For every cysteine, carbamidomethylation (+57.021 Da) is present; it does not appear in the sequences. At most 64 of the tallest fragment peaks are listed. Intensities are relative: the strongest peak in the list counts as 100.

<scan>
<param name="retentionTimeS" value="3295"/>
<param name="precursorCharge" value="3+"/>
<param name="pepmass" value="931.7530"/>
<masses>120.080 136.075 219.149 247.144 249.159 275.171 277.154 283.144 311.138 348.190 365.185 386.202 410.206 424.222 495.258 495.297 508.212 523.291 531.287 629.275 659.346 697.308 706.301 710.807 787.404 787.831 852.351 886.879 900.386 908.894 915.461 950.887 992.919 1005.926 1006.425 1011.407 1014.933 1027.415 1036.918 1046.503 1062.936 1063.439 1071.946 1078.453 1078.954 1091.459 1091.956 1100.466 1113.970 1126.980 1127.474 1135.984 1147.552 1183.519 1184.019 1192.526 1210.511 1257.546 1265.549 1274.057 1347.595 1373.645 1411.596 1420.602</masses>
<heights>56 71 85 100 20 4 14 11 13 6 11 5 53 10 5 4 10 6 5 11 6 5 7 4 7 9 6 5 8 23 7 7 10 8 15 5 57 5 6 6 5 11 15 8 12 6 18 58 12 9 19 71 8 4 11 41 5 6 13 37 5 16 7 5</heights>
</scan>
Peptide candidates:
#1 VFYLAGNPDIEYPETMQQQQQQK with a calcium ion in place of two protons (+37.947 Da); the site is not settled - strong
Species: Glycine max
Observed mass: 2792.237 Da
Peak identities: 247.14 [b2], 219.15 [a2], 1135.98 [y19++], 136.08 [imm. Y], 1100.47 [y18++], 1014.93 [y16++], 120.08 [imm. F], 410.21 [b3], 1192.53 [y20++], 1274.06 [y21++], 908.89 [y14++], 249.16 [YL-CO internal], 1127.47 [y19-NH3++], 1091.96 [y18-NH3++], 1373.65 [y11], 1006.43 [y16-NH3++], 1071.95 [y17++], 277.15 [YL internal], 311.14 [FY internal], 1265.55 [y21-NH3++], 1063.44 [y17-NH3++], 1184.02 [y20-NH3++], 283.14 [FY-CO internal], 424.22 [FYL internal], 1126.98 [y19-H2O++], 900.39 [y14-NH3++], 1005.93 [y16-H2O++], 1147.55 [y9], 787.40 [y6], 915.46 [y7], 523.29 [b4], 852.35 [y13++], 1091.46 [y18-H2O++], 659.35 [y5], 1257.55 [b11], 1046.50 [y8], 348.19 [YLA internal], 495.26 [FYLA internal], 1347.60 [y22++], 531.29 [y4], 1420.60 [b12], 386.20 [y3-NH3], 275.17 [y2], 495.30 [a4], 1183.52 [y20-H2O++]

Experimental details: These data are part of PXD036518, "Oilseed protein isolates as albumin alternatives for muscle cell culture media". Sample details: organism: Glycine max; material: soybean protein isolate; extract: alkaline extraction, acid precipitation, soluble at pH 7.2, ultrafiltration 3 kDa. Protein digestion was performed with trypsin. Precursors were fragmented using HCD; instrument: Orbitrap Exploris 480.